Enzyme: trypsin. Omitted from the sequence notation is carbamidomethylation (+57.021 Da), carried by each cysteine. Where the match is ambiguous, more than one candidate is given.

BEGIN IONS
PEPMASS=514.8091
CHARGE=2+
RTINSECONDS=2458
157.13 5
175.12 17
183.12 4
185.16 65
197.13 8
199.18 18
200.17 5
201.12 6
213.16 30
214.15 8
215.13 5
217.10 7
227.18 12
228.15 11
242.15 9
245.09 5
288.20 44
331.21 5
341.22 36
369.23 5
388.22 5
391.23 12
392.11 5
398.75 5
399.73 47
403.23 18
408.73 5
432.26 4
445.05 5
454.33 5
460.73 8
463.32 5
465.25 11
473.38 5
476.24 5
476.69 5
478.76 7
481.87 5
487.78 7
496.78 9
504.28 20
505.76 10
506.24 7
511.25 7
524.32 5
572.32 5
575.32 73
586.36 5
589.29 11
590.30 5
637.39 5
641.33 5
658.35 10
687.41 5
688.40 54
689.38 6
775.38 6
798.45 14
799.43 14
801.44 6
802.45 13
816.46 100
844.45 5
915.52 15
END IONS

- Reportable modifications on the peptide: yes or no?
  None to report.

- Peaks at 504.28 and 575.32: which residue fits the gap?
  The gap comes to 71.04. The residue that fits is alanine (A), residue mass 71.04.

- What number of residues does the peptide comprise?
  The peptide is 9 residues long.

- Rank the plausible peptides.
  LVQLATDLR - near certain, 99%

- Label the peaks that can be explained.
  y1 at 175.12, a2 at 185.16, b2 at 213.16, y2 at 288.20, b3 at 341.22, y7-H2O²⁺ at 399.73, y3 at 403.23, y7²⁺ at 408.73, y4 at 504.28, y5 at 575.32, y6 at 688.40, y7-H2O at 798.45, y7-NH3 at 799.43, y7 at 816.46, y8 at 915.52

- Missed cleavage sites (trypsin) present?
  None were missed.

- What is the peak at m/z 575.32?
  m/z 575.32: y5, the last 5 residues (ATDLR), charge 1+.